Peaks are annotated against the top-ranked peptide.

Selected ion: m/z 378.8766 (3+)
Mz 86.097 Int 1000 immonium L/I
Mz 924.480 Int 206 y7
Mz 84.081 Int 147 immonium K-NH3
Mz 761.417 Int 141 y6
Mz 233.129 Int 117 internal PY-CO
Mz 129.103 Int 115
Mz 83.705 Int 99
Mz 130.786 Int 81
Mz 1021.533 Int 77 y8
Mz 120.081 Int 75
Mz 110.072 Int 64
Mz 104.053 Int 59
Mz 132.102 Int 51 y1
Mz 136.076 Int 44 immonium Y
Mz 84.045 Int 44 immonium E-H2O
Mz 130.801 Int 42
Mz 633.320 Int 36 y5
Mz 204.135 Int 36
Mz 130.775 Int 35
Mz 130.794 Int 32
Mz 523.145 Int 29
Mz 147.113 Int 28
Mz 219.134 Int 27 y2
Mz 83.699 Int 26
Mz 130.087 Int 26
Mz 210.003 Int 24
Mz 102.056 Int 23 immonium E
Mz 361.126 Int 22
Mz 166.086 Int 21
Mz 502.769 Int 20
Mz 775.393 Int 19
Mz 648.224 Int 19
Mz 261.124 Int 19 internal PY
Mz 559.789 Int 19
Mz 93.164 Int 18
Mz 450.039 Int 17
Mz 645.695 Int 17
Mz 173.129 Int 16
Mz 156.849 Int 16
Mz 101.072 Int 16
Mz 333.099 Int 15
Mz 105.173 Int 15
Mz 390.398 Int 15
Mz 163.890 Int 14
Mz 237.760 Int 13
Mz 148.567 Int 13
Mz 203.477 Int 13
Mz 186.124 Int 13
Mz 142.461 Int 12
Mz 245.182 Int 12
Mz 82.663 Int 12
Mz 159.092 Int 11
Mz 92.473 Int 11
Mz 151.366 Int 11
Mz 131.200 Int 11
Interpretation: IPYKREESL
ID confidence: 99%
Elemental formula: C51H83N13O16
Monoisotopic mass: 1133.6081 Da
Precursor mass error: -0.1 ppm
Matched intensity: 62%
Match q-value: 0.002
From protein: Ubiquitin carboxyl-terminal hydrolase 24 (USP24, Q9UPU5)
Protein positions: 142-150
Precursor neutral mass: 1133.608 Da
Order not shown by the fragments: R5-E7

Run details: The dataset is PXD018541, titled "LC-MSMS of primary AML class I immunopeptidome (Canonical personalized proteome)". Species sampled: Homo sapiens. Recorded for this sample: material: leukemic blasts; clinical group: acute myeloid leukemia; extract: MHC class I peptides. No protease was added before measurement. Mass spectrometer used: Q Exactive HF.